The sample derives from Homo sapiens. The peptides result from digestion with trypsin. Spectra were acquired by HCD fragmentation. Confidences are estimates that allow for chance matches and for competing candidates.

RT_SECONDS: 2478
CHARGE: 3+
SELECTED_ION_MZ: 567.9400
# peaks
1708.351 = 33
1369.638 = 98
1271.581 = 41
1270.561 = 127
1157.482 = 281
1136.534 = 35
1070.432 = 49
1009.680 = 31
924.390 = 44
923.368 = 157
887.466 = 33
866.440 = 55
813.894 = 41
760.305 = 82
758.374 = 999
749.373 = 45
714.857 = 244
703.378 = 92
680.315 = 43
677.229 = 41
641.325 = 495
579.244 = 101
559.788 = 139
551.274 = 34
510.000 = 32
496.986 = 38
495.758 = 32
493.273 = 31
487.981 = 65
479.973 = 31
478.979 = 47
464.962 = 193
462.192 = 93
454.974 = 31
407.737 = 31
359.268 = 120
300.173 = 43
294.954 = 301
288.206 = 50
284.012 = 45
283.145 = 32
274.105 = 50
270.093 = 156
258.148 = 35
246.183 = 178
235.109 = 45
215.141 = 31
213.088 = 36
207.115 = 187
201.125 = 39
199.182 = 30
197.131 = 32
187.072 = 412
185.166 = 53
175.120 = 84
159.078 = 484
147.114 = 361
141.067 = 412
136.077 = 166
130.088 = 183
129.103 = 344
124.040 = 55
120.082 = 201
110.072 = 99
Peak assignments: 120.082: imm F | 129.103: y1-H2O | 130.088: y1-NH3 | 136.077: imm Y | 147.114: y1 | 159.078: a2 | 187.072: b2 | 207.115: internal-SF-CO | 235.109: internal-SF | 246.183: y2 | 274.105: b3 | 359.268: y3 | 495.758: y8²⁺ | 551.274: y9-NH3²⁺ | 559.788: y9²⁺ | 641.325: y10²⁺ | 714.857: y11²⁺ | 749.373: y12-H2O²⁺ | 758.374: y12²⁺ | 813.894: y13-H2O²⁺
Call: GESFYQDRMNDIVK
Est. probability: 99%
PTMs: none | Chemical formula: C73H112N20O25S | Monoisotopic mass: 1700.7828 Da | Explained intensity: 58% | Bonds covered: 8 of 13 | From protein: Arginine--tRNA ligase, cytoplasmic (RARS1, P54136) | Location: 334-347 | Organism: Homo sapiens